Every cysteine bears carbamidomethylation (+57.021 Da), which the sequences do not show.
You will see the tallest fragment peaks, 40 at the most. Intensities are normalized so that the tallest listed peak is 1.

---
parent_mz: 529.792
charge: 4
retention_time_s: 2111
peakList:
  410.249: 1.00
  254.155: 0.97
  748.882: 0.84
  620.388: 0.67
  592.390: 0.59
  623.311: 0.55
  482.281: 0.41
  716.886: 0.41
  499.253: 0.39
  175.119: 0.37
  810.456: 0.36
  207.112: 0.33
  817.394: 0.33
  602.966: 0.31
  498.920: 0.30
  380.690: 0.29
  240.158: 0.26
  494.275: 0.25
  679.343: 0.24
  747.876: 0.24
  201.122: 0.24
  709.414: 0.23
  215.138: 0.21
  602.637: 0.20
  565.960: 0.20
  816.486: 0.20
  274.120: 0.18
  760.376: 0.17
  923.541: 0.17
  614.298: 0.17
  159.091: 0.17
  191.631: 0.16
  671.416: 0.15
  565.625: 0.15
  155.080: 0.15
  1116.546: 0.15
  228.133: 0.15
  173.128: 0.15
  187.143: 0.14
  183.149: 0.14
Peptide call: GRPVPIPGSGM(ox)QLTNIAHVR, probability 0.90
Theoretical neutral mass: 2115.1371 Da | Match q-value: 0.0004 | Observed mass: 2115.139 Da | Order taken from the database: G1-V4, P7-Q12, N15-I16, A17-V19
Matched peaks: 175.119: y1, 254.155: b5^2+, 410.249: b4, 482.281: y4, 592.390: a6, 620.388: b6, 709.414: y6, 716.886: y14-64^2+, 748.882: y14^2+, 810.456: y7, 923.541: y8

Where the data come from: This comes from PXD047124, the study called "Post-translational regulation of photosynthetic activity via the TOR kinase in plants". Origin (species): Nicotiana benthamiana. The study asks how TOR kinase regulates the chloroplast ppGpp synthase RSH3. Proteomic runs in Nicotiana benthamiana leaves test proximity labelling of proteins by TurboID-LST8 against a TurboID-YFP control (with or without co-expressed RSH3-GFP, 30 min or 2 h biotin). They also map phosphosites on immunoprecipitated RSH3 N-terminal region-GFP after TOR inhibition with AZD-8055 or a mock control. Experimental condition: material: leaf; treatment: biotin labelling; time: 2 h; extract: streptavidin enrichment of biotinylated proteins. The peptides result from digestion with trypsin. Instrument: Q Exactive; fragmentation: HCD.